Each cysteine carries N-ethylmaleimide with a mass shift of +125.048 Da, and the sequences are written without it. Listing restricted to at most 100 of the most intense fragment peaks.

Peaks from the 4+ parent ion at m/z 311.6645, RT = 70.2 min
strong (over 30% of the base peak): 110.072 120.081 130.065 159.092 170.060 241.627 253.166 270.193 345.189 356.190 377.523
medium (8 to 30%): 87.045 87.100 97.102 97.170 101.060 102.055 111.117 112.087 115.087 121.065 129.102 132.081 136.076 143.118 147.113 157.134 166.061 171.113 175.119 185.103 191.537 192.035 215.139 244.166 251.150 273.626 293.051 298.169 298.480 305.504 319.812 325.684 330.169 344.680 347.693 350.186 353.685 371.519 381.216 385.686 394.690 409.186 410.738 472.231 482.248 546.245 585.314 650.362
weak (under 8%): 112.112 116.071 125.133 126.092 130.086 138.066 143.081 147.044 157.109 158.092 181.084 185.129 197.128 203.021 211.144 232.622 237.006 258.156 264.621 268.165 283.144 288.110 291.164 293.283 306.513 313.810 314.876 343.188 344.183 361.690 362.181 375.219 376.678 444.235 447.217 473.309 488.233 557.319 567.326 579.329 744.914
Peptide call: LRWELHSM[+15.9949]R
Match probability: 0.99
Modified residues: oxidation on M8; Chemical formula: C54H86N18O14S; Calculated mass: 1242.6292 Da; Error: -0.2 ppm; Share of listed intensity explained: 43%; Cleavages seen: 7 of 8; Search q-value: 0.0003; Protein: Ubiquitin conjugation factor E4 B (Ube4B, Q9VK44); Residues: 543-551; Protein's organism: Drosophila melanogaster; Observed mass: 1242.629 Da; Order taken from the database: S7-M8
Interpreted peaks:
- 175.119: y1
- 409.186: y3
- 546.245: y4
- 273.626: y4^2
- 330.169: y5^2
- 394.690: y6^2
- 377.523: y8^3
- 270.193: b2
- 585.314: b4
- 157.109: y1-18
- 158.092: y1-17
- 258.156: y2-64
- 345.189: y3-64
- 482.248: y4-64
- 241.627: y4-64^2
- 264.621: y4-18^2
- 298.169: y5-64^2
- 385.686: y6-18^2
- 253.166: b2-17
- 557.319: a4
- 472.231: internal RWE
- 102.055: imm. E
- 110.072: imm. H
- 112.087: imm. R-17
- 159.092: imm. W

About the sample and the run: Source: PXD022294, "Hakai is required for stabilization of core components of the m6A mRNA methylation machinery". Sample: Drosophila melanogaster. Conditions of this sample: strain: S2R+; material: cells; genotype: control knockdown (lacZ dsRNA). Digestion protease: trypsin. For these measurements the instrument was Q Exactive Plus and fragmentation was done by HCD.